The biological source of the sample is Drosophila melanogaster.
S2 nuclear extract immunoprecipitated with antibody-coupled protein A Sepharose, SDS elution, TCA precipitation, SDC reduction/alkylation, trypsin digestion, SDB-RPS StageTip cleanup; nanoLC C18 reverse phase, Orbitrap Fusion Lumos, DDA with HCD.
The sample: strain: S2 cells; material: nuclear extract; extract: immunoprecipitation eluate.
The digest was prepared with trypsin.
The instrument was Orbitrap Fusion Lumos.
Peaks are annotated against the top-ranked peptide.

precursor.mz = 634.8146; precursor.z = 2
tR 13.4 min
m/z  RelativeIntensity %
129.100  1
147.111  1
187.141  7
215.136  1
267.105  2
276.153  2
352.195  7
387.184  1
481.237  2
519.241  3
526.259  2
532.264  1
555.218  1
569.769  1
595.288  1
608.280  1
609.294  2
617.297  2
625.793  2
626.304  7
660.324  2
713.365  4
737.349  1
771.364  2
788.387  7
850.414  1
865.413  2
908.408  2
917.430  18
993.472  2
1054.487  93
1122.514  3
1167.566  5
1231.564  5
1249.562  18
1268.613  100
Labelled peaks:
147.111	y1
276.153	y2
532.264	y4
660.324	y5
788.387	y6
917.430	y7
1054.487	y8
1167.566	y9
215.136	b2
352.195	b3
481.237	b4
609.294	b5
737.349	b6
865.413	b7
993.472	b8
1122.514	b9
129.100	y1-H2O
387.184	y3-NH3
771.364	y6-NH3
519.241	y8-NH3++
187.141	a2
625.793	precursor-H2O++
626.304	precursor-NH3++
1268.613	precursor
267.105	int. HE
Rank 1: TIHEQQQQEK, probability 99%
Precursor error: -0.8 ppm
Intensity explained: 88%
Bond coverage: 9 of 9
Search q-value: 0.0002
Protein match: Rasputin (rin, Q9NH72)
Order not fixed by the main ion series: none